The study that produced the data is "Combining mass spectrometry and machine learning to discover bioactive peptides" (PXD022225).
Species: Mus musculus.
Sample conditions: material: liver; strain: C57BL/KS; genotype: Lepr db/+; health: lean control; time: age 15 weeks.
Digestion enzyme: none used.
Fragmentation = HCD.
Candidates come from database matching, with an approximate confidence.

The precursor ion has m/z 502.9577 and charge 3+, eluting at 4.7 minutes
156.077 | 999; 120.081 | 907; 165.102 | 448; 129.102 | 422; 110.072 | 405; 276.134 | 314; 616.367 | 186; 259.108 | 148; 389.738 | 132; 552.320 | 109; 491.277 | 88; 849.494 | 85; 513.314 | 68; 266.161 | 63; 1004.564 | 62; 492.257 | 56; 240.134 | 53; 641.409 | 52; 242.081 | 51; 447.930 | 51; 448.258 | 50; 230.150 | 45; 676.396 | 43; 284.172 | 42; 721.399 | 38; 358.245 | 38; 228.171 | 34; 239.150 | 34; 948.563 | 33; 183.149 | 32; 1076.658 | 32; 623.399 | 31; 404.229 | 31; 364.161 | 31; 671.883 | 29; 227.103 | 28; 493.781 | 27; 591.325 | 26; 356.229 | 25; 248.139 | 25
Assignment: FQKVPEHKTKKH (prob. 99%)
Modified residues: none
Calculated monoisotopic mass: 1505.8467 Da
Explained intensity: 74%
Backbone bonds with an ion: 8 of 11
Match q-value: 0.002
Precursor neutral mass: 1505.851 Da
Fragment annotation:
156.077 | 999 (y1); 120.081 | 907 (imm F); 165.102 | 448 (?); 129.102 | 422 (?); 110.072 | 405 (imm H); 276.134 | 314 (b2); 616.367 | 186 (y10 2+); 259.108 | 148 (b2-NH3); 389.738 | 132 (y6 2+); 552.320 | 109 (y9 2+); 491.277 | 88 (?); 849.494 | 85 (?); 513.314 | 68 (y4); 266.161 | 63 (y2-H2O); 1004.564 | 62 (y8); 492.257 | 56 (int(PEHK)); 240.134 | 53 (?); 641.409 | 52 (y5); 242.081 | 51 (?); 447.930 | 51 (?); 448.258 | 50 (?); 230.150 | 45 (int(KT)); 676.396 | 43 (b11 2+); 284.172 | 42 (y2); 721.399 | 38 (int(PEHKTK)); 358.245 | 38 (int(KTK)); 228.171 | 34 (int(KV)); 239.150 | 34 (?); 948.563 | 33 (?); 183.149 | 32 (?); 1076.658 | 32 (?); 623.399 | 31 (y5-H2O); 404.229 | 31 (b3); 364.161 | 31 (int(PEH)); 671.883 | 29 (y11-NH3 2+); 227.103 | 28 (int(PE)); 493.781 | 27 (y8-H2O 2+); 591.325 | 26 (?); 356.229 | 25 (int(QKV)); 248.139 | 25 (a2)